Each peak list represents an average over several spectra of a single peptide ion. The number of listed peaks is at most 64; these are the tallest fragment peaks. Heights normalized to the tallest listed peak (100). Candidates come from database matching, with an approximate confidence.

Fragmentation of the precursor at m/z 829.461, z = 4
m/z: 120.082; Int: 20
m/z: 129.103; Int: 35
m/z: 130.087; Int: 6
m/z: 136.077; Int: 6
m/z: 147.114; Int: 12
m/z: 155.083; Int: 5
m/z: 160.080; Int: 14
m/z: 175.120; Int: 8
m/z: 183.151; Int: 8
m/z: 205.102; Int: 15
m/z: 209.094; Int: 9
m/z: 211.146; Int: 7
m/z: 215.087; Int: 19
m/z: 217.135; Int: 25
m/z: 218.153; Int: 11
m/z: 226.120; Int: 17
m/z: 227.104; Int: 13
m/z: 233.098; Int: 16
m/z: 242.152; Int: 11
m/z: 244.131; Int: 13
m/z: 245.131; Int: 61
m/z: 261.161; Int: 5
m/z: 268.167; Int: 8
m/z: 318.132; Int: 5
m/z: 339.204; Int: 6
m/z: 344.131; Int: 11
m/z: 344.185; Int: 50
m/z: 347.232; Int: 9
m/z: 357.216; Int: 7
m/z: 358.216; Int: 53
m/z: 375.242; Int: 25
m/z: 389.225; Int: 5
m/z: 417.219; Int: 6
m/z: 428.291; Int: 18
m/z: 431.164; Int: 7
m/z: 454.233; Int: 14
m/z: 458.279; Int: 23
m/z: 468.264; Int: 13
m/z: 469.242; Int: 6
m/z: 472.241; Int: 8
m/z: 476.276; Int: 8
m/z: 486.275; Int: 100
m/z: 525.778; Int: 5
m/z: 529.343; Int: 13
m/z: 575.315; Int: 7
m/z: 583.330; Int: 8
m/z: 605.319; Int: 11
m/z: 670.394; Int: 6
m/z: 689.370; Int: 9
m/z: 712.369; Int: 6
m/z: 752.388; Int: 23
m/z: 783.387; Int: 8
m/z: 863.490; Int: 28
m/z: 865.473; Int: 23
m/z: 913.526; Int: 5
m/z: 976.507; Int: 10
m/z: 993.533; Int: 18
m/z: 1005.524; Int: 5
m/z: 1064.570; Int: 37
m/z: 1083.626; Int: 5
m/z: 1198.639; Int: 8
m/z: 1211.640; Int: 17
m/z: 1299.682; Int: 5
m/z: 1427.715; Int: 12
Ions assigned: [(129.103, "y(1)-H2O"), (130.087, "y(1)-NH3"), (147.114, "y(1)"), (218.153, "y(2)"), (226.120, "b(2)-H2O"), (227.104, "b(2)-NH3"), (244.131, "b(2)"), (339.204, "b(3)-H2O"), (357.216, "b(3)"), (428.291, "y(4)"), (525.778, "b(10) 2+"), (529.343, "y(5)"), (575.315, "b(11) 2+"), (689.370, "b(13) 2+"), (783.387, "b(7)"), (863.490, "y(16) 2+"), (1083.626, "y(20) 2+")]
Peptide call: DKLMASHPGLVVELVPMVTRGDVILDTPLAK
Probability correct: 0.90
Modifications: none
Chemical formula: C148H252N38O43S2
Theoretical neutral mass: 3313.8142 Da
Matched intensity: 22%
Taxon: Escherichia coli
Residues whose order the peaks leave open: D1-K2, M4-H7, P8-L10, V12-E13, L14-V15, P16-D26, P28-L29

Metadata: Source organism: Escherichia coli. Fragment ions were generated by HCD.